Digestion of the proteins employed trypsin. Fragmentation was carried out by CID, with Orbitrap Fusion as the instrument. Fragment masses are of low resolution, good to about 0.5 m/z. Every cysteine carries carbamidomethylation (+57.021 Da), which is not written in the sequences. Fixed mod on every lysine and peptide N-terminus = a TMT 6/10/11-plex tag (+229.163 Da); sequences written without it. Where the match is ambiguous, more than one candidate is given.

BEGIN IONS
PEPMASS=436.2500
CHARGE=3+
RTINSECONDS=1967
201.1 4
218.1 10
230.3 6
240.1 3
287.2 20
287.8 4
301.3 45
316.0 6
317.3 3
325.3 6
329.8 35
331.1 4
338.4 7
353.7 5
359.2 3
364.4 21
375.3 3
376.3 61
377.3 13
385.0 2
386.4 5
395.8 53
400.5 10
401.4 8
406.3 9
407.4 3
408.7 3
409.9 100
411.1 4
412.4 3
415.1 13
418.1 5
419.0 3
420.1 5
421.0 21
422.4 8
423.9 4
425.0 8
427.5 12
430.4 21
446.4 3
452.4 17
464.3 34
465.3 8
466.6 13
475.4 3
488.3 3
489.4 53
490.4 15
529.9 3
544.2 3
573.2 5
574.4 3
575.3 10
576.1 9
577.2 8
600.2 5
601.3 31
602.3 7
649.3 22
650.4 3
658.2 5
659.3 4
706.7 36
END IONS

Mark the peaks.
[(376.3, "y1"), (489.4, "y2"), (649.3, "y3"), (353.7, "y4++"), (464.3, "b2"), (601.3, "b3"), (301.3, "b3++"), (329.8, "b4++"), (409.9, "b5++"), (466.6, "b6++"), (359.2, "y1-NH3"), (430.4, "parent-H2O+++"), (377.3, "y1 isotope"), (465.3, "b2 isotope"), (490.4, "y2 isotope"), (602.3, "b3 isotope"), (650.4, "y3 isotope")]

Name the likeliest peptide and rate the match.
SFHGCIK
Conf.: 99%

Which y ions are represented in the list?
y1, y2, y3 and y4.

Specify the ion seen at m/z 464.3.
The peak at m/z 464.3 comes from b2, that is, the first 2 residues (SF), charge 1+.